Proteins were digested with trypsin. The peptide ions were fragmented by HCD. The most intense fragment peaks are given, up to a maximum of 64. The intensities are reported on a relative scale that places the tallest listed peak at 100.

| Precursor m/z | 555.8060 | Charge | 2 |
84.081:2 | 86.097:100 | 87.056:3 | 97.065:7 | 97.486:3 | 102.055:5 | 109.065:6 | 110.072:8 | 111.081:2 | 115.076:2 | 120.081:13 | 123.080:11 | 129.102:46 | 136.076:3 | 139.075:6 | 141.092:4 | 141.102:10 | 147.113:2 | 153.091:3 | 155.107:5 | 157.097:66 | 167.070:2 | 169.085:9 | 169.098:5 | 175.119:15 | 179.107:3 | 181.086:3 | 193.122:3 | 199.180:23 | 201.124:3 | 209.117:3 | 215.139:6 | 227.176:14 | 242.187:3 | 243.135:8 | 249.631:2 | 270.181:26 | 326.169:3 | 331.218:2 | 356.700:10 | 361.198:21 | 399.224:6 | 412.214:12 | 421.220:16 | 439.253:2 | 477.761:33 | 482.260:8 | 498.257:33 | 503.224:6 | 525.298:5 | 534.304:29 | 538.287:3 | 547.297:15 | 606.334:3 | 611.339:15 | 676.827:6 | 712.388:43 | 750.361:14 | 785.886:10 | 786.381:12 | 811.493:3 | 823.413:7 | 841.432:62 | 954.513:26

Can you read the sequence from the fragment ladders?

With a charge of 2+, the precursor at m/z 555.8060 amounts to 1109.597 Da as a neutral molecule.

The y ions, taken from the C-terminus, build up from water plus a proton (19.018):
y1 175.119: +156.101 = R
y2 361.198: +186.079 = W
y3 498.257: +137.059 = H
y4 611.339: +113.082 = L/I
y5 712.388: +101.049 = T
y6 841.432: +129.044 = E
y7 954.513: +113.081 = L/I
From the final y ion to the full peptide (MH+): 156.09 = tentatively R, or G + V, order unknown

The b ladder begins at 1.007 (a proton) and is read from the N-terminus:
b 157.097: +156.090 = tentatively R, or G + V, order unknown
b 270.181: +113.084 = L/I
b 399.224: +129.043 = E

Sequence with mass gaps: {156.090}LETLHWR. L stands for leucine or isoleucine, which have the same mass.

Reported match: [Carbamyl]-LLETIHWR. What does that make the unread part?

156.090 = [Carbamyl]-L (calculated 156.090)
Whole peptide: calculated 1109.598 Da, measured 1109.597.

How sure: 99%
Marked peaks:
| m/z | ion |
|---|---|
| 175.119 | y_1 |
| 361.198 | y_2 |
| 498.257 | y_3 |
| 611.339 | y_4 |
| 712.388 | y_5 |
| 356.700 | y_5++ |
| 841.432 | y_6 |
| 421.220 | y_6++ |
| 954.513 | y_7 |
| 477.761 | y_7++ |
| 157.097 | b_1 |
| 270.181 | b_2 |
| 399.224 | b_3 |
| 823.413 | y_6-H2O |
| 412.214 | y_6-H2O++ |
| 482.260 | b_4-H2O |
| 129.102 | a_1 |
| 242.187 | a_2 |
| 547.297 | p-NH3++ |
| 215.139 | int. TI |
| 243.135 | int. LE |
| 86.097 | immonium L/I |
| 102.055 | immonium E |
| 110.072 | immonium H |